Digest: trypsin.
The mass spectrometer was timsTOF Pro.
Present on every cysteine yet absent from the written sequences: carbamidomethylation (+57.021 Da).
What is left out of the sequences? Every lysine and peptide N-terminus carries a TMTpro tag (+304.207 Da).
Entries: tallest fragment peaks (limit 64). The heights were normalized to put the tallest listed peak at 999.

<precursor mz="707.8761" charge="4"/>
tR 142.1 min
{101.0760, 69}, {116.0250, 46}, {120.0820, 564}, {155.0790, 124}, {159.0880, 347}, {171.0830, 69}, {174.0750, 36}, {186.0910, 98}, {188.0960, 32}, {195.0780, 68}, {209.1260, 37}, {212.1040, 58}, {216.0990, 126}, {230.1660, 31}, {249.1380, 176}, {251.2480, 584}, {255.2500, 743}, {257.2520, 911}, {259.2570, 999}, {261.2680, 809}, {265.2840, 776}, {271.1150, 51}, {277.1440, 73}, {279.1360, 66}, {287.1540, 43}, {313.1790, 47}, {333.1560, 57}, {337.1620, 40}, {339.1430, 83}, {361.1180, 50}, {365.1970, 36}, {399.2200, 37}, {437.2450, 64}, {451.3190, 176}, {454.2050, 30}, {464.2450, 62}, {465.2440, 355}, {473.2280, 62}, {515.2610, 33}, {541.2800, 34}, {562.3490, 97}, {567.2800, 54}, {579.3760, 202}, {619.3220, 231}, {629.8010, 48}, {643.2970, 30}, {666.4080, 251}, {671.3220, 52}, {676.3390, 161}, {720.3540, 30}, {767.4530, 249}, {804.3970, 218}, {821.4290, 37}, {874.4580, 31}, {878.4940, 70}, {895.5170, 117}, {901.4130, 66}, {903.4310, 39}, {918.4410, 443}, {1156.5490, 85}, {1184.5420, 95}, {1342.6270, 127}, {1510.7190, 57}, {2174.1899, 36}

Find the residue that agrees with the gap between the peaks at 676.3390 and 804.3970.
The peaks are 128.0580 apart, matching glutamine (Q) with residue mass 128.0586.

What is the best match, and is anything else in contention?
CPGGQNPWTGVSQFLQTSQK (0.99)

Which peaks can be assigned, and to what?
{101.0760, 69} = n/a, {116.0250, 46} = n/a, {120.0820, 564} = imm(F), {155.0790, 124} = n/a, {159.0880, 347} = n/a, {171.0830, 69} = n/a, {174.0750, 36} = n/a, {186.0910, 98} = n/a, {188.0960, 32} = n/a, {195.0780, 68} = n/a, {209.1260, 37} = n/a, {212.1040, 58} = internal-PGG, {216.0990, 126} = n/a, {230.1660, 31} = n/a, {249.1380, 176} = n/a, {251.2480, 584} = n/a, {255.2500, 743} = n/a, {257.2520, 911} = n/a, {259.2570, 999} = n/a, {261.2680, 809} = n/a, {265.2840, 776} = n/a, {271.1150, 51} = n/a, {277.1440, 73} = n/a, {279.1360, 66} = n/a, {287.1540, 43} = n/a, {313.1790, 47} = n/a, {333.1560, 57} = n/a, {337.1620, 40} = n/a, {339.1430, 83} = n/a, {361.1180, 50} = n/a, {365.1970, 36} = n/a, {399.2200, 37} = n/a, {437.2450, 64} = a1, {451.3190, 176} = y1, {454.2050, 30} = internal-PGGQN, {464.2450, 62} = n/a, {465.2440, 355} = b1, {473.2280, 62} = n/a, {515.2610, 33} = n/a, {541.2800, 34} = n/a, {562.3490, 97} = y2-NH3, {567.2800, 54} = n/a, {579.3760, 202} = y2, {619.3220, 231} = b3, {629.8010, 48} = n/a, {643.2970, 30} = n/a, {666.4080, 251} = y3, {671.3220, 52} = n/a, {676.3390, 161} = b4, {720.3540, 30} = n/a, {767.4530, 249} = y4, {804.3970, 218} = b5, {821.4290, 37} = n/a, {874.4580, 31} = n/a, {878.4940, 70} = y5-NH3, {895.5170, 117} = y5, {901.4130, 66} = b6-NH3, {903.4310, 39} = n/a, {918.4410, 443} = b6, {1156.5490, 85} = n/a, {1184.5420, 95} = b8-NH3, {1342.6270, 127} = n/a, {1510.7190, 57} = n/a, {2174.1899, 36} = n/a

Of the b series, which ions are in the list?
b1, b3, b4, b5 and b6.

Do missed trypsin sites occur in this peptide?
None present.

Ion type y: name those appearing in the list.
y1, y2, y3, y4 and y5.